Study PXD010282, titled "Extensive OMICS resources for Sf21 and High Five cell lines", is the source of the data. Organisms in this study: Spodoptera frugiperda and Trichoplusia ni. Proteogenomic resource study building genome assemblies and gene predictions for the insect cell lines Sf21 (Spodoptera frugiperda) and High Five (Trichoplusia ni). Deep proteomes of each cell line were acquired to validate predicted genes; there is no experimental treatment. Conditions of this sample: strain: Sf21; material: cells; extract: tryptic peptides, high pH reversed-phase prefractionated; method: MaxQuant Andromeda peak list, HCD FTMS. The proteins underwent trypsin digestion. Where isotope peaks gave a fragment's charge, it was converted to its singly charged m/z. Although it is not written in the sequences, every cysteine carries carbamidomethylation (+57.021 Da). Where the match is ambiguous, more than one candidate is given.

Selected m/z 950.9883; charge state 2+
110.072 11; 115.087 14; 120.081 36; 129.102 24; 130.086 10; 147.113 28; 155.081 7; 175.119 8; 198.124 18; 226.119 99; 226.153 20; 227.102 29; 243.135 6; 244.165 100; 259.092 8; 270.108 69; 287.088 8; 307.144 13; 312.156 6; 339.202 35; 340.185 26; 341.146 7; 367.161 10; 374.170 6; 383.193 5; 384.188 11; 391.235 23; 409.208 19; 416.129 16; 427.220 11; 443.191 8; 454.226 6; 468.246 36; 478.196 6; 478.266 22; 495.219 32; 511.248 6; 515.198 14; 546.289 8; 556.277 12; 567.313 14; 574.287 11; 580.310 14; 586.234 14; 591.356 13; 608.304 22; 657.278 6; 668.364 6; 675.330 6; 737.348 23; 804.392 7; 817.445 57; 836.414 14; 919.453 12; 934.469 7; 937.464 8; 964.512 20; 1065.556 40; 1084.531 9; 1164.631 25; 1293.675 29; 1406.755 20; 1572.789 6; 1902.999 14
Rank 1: PGDPQLEVTFPELSFPK, high
Formula: C89H133N19O27 | Theoretical neutral mass: 1899.9618 Da | Bond coverage: 14 of 16 | Observed mass: 1899.962 Da | Order taken from the database: P1-G2, P11-E12
Fragment matches: 120.081 = imm. F; 129.102 = y1-H2O; 130.086 = y1-NH3; 147.113 = y1; 155.081 = b2; 198.124 = internal PQ-CO; 226.119 = internal PQ; 226.153 = y2-H2O; 227.102 = internal PE; 243.135 = internal LE; 244.165 = y2; 270.108 = b3; 339.202 = internal PQL; 340.185 = internal PEL; 341.146 = internal DPQ; 367.161 = b4; 374.170 = internal FPE; 391.235 = y3; 427.220 = internal PELS; 454.226 = internal DPQL; 468.246 = internal PQLE; 478.196 = b5-NH3; 478.266 = y4; 495.219 = b5; 567.313 = internal PQLEV; 574.287 = internal PELSF; 580.310 = a6; 591.356 = y5; 608.304 = b6; 668.364 = internal PQLEVT; 737.348 = b7; 817.445 = y7; 836.414 = b8; 919.453 = b9-H2O; 937.464 = b9; 964.512 = y8; 1065.556 = y9; 1084.531 = b10; 1164.631 = y10; 1293.675 = y11; 1406.755 = y12